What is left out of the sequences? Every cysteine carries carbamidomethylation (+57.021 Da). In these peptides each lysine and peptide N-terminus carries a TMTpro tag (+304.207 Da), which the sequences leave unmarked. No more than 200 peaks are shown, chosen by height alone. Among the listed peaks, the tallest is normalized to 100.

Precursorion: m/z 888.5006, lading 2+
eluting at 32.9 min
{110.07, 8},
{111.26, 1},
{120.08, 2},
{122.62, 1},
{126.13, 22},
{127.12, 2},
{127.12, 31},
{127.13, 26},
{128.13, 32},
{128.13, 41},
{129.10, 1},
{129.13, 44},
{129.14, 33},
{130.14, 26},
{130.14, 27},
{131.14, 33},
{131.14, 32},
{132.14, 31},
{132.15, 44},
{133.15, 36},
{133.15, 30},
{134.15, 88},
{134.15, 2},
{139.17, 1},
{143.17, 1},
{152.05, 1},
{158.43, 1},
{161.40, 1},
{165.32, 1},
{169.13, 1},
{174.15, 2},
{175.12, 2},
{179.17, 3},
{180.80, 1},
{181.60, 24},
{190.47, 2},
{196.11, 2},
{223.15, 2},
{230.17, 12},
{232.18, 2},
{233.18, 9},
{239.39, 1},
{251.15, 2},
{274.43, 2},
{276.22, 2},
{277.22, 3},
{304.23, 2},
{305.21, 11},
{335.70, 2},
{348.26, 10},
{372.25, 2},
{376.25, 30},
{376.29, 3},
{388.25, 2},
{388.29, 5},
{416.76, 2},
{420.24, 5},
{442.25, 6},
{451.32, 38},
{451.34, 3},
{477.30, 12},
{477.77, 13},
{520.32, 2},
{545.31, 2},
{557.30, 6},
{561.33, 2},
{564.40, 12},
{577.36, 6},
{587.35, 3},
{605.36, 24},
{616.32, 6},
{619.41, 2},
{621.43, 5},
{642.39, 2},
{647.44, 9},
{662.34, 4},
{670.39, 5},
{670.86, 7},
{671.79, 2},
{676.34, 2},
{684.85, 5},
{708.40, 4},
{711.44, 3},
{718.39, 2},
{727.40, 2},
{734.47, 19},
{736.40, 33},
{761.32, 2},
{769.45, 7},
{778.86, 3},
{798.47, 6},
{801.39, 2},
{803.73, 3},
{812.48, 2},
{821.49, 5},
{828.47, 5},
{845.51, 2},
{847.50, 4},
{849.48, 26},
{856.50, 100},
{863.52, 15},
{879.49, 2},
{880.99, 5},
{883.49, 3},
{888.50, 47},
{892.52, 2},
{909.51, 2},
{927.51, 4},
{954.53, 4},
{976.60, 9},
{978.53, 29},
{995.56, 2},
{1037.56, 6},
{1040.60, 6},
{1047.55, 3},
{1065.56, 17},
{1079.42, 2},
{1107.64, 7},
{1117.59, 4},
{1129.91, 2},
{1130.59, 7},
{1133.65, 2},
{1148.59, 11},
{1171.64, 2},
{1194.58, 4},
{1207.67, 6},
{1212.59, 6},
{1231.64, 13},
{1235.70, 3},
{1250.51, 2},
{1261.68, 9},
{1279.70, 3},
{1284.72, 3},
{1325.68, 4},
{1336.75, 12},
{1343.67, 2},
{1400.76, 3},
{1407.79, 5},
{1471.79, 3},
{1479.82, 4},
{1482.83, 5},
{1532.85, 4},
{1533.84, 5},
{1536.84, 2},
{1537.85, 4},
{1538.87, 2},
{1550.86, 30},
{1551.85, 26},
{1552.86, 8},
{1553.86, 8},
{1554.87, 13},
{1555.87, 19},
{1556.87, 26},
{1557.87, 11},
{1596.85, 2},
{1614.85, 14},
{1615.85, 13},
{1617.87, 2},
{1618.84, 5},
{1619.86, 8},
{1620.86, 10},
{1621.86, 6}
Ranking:
#1 ATQMLESM(ox)IK (confidence 99%)
Chemical formula: C64[13C]14H136N14[15N]4O23S2 | Theoretical neutral mass: 1774.9818 Da | Precursor mass error: +2.7 ppm | Explained intensity: 69% | Bonds covered: 9 of 9 | Protein: Pyruvate kinase PKM (Pkm, P52480) | Residues: 327-336 | Taxon: Mus musculus
Fragment ions: y1 (451.32) | y2 (564.40) | y3 (711.44) | y4 (798.47) | y5 (927.51) | y6 (1040.60) | y7 (1171.64) | y9 (1400.76) | b1 (376.25) | b2 (477.30) | b3 (605.36) | b4 (736.40) | b5 (849.48) | b6 (978.53) | b7 (1065.56) | b8 (1212.59) | b9 (1325.68) | y3-CH4SO (647.44) | y4-CH4SO (734.47) | y5-CH4SO (863.52) | y5-H2O (909.51) | y6-CH4SO (976.60) | y7-CH4SO (1107.64) | y8-CH4SO (1235.70) | y9-CH4SO (1336.75) | b3-H2O (587.35) | b4-H2O (718.39) | b7-H2O (1047.55) | b8-CH4SO (1148.59) | b8-H2O (1194.58) | b9-CH4SO (1261.68) | a1 (348.26) | a3 (577.36) | a4 (708.40) | a5 (821.49) | a7 (1037.56) | precursor-CH4SO^2 (856.50) | precursor-H2O^2 (879.49) | precursor^2 (888.50) | cleaved tag (305.21) | reporter ion (126.13) | reporter ion (127.12) | reporter ion (127.12) | reporter ion (127.13) | reporter ion (128.13) | reporter ion (128.13) | reporter ion (129.13) | reporter ion (129.14) | reporter ion (130.14) | reporter ion (130.14) | reporter ion (131.14) | reporter ion (131.14) | reporter ion (132.14) | reporter ion (132.15) | reporter ion (133.15) | reporter ion (133.15) | reporter ion (134.15) | reporter ion (134.15)

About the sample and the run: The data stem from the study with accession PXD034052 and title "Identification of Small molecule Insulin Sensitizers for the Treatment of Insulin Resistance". Sample organism: Mus musculus. Protease used: trypsin. Peptides were fragmented with HCD and the spectra were recorded on Orbitrap Eclipse.